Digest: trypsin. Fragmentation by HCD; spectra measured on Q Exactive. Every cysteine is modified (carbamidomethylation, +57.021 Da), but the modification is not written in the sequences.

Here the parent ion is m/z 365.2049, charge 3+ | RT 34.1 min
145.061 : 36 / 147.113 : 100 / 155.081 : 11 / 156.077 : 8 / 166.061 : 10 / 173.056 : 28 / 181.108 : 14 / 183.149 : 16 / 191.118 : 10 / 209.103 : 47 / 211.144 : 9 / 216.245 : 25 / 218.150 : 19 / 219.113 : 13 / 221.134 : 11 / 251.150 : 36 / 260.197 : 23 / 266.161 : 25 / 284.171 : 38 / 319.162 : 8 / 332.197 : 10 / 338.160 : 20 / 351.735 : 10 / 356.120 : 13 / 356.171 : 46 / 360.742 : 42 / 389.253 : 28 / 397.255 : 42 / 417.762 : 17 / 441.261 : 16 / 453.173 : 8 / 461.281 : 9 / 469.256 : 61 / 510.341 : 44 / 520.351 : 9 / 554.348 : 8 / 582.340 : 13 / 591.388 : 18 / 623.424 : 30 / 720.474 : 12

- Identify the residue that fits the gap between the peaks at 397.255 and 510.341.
  The residue matching the gap of 113.086 is leucine or isoleucine (L/I), residue mass 113.084.

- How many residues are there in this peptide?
  Peptide length = 11 residues.

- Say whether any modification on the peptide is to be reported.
  Negative.

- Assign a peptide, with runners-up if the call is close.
  #1 GDSGGPLIIHK (secure)

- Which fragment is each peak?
  147.113 = y1, 510.341 = y4, 360.742 = y6++, 397.255 = y3, 284.171 = y2, 145.061 = a2, 251.150 = IH internal, 623.424 = y5, 173.056 = b2, 389.253 = y7++, 266.161 = y2-H2O, 417.762 = y8++, 183.149 = PL-CO internal, 356.120 = b5-H2O, 720.474 = y6, 155.081 = GP internal, 461.281 = y9++, 211.144 = PL internal, 453.173 = b6-H2O

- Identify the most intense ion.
  m/z 147.113: y1, the last residue (K), charge 1+.

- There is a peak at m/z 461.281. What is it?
  mz=461.281; ion=y9++; description=the last 9 residues (SGGPLIIHK), charge 2+

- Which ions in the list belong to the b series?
  b2.

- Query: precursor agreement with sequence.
  m/z (calc) = 365.2049; error = +0.1 ppm.